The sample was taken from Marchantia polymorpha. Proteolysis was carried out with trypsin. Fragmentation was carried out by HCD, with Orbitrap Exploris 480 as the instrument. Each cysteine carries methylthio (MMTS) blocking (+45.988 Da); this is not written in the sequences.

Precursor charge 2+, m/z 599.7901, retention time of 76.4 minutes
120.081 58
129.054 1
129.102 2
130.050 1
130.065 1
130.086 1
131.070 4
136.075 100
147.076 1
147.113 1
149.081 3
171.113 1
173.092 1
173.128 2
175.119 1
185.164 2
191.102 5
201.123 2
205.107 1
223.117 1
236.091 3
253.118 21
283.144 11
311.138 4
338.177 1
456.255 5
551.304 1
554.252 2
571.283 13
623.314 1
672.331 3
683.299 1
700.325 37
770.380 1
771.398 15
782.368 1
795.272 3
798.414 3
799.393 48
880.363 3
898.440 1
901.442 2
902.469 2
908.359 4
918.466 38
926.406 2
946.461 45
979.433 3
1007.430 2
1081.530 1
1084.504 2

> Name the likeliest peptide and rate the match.
RLADDEVFYA
Conf.: secure, 99%

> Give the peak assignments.
253.118 is y2; 456.255 is b4; 571.283 is b5; 700.325 is b6; 799.393 is b7; 946.461 is b8; 554.252 is b5-17; 683.299 is b6-17; 782.368 is b7-17; 672.331 is a6; 771.398 is a7; 918.466 is a8; 283.144 is int(FY-28); 311.138 is int(FY); 120.081 is imm(F); 136.075 is imm(Y)

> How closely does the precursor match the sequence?
From the calculated m/z, 599.7906, an error of -0.8 ppm follows.

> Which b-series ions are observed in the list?
b4, b5, b6, b7 and b8.

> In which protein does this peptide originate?
Eukaryotic translation initiation factor 3 subunit A (Mp_4g02610, A0AAF6B5K3), residues 713 to 722; the same sequence is also encoded elsewhere (other genes: 1).